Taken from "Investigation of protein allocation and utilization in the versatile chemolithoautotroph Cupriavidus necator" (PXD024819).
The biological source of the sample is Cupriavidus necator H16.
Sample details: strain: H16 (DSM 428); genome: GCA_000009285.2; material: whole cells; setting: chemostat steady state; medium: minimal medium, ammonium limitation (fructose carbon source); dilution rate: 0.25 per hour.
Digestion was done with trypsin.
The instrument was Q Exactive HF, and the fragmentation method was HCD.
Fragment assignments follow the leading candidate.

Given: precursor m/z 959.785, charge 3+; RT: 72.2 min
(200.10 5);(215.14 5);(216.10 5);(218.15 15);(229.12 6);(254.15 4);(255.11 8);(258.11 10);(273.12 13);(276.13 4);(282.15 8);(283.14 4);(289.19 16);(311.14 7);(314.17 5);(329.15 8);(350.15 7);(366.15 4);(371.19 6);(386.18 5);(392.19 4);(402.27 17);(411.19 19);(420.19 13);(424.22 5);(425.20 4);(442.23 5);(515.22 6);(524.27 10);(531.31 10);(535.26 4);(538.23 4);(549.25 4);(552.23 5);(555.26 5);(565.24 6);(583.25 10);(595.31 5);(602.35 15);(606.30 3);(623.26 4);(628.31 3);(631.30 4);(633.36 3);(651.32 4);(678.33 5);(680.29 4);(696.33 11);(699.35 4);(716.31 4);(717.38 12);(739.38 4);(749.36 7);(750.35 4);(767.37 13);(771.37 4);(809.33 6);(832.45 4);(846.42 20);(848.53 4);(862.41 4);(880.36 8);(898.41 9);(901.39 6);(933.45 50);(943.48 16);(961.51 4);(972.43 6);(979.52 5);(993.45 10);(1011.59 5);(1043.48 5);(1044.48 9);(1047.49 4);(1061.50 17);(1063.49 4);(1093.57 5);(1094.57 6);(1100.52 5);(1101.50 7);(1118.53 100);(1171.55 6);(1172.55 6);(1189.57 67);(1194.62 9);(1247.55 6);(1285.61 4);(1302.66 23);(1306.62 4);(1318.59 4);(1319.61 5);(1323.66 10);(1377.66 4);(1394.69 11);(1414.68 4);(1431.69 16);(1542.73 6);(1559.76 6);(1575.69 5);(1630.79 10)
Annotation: 218.15 y2 +AK | 289.19 y3 +A | 402.27 y4 +L | 531.31 y5 +E | 602.35 y6 +A | 717.38 y7 +D | 846.42 y8 +E | 933.45 y9 +S | 1118.53 y11 +GQ | 1189.57 y12 +A | 1302.66 y13 +L | 1431.69 y14 +E | 1559.76 y15 +Q | 1630.79 y16 +A | 273.12 b3 +GSQ | 420.19 b4 +F | 583.25 b5 +Y | 696.33 b6 +L | 767.37 b7 +A | 898.41 b8 +M | 1247.55 b10 +YW | 1318.59 b11 +A | 1575.69 b13 +QE | 1044.48 y10-NH3 | 1100.52 y11-H2O | 1101.50 y11-NH3 | 1171.55 y12-H2O | 1172.55 y12-NH3 | 1414.68 y14-NH3 | 1542.73 y15-NH3 | 771.37 y15-H2O++ | 255.11 b3-H2O | 565.24 b5-H2O | 678.33 b6-H2O | 749.36 b7-H2O | 392.19 a4 | 555.26 a5 | 739.38 a7 | 200.10 internal AQ | 216.10 internal SQ | 258.11 internal QE | 276.13 internal QF | 283.14 internal FY-CO | 311.14 internal FY | 314.17 internal ELA | 329.15 internal AQE | 350.15 internal YW | 366.15 internal AMY | 371.19 internal QEL | 386.18 internal WAQ | 424.22 internal FYL | 442.23 internal AQEL | 515.22 internal WAQE | 549.25 internal YWAQ | 552.23 internal AMYW | 1319.61 b11 isotope
Suggested sequence: GSQFYLAMYWAQELAGQSEDAELAAK
How sure: near certain, 99%
Modified residues: none
Calculated monoisotopic mass: 2876.3327 Da
Share of listed intensity explained: 71%
Bonds covered: 20 of 25
Species: Cupriavidus necator
Residues whose order the peaks leave open: G1-Q3, Y9-W10, G16-Q17, A25-K26